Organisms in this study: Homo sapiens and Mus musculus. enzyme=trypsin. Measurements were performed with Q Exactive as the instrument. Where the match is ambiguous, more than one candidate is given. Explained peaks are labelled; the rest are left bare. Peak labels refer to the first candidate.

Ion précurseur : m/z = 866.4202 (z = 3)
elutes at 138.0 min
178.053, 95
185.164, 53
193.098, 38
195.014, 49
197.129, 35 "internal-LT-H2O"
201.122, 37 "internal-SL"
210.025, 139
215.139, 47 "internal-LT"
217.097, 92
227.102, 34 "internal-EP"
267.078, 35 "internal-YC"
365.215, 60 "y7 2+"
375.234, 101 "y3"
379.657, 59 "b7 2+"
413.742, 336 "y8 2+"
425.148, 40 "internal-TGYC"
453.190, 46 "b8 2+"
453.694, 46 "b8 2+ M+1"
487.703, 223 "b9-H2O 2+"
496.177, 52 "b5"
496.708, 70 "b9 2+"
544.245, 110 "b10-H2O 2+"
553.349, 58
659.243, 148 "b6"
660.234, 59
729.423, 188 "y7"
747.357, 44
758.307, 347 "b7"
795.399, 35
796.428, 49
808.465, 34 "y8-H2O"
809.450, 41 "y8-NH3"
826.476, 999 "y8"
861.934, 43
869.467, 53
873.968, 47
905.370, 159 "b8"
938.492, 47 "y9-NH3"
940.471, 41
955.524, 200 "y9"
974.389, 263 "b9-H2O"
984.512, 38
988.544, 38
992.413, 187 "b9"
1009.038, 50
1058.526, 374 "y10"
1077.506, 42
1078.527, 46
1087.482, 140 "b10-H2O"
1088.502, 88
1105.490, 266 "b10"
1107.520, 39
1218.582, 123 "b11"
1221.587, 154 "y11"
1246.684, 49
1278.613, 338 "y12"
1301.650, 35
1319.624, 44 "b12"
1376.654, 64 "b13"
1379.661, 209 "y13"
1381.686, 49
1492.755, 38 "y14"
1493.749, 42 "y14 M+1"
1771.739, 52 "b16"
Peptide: HGGEDYVFSLLTGYCEPPTGVSLR
Probability correct: 99%
Modified residues: none
Calculated mass: 2596.2268 Da
Mass error: +4.6 ppm
Explained intensity: 81%
Backbone bonds with an ion: 14 of 23
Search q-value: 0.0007
Measured neutral mass: 2596.239 Da
Residues whose order the peaks leave open: H1-D5, P18-V21, S22-R24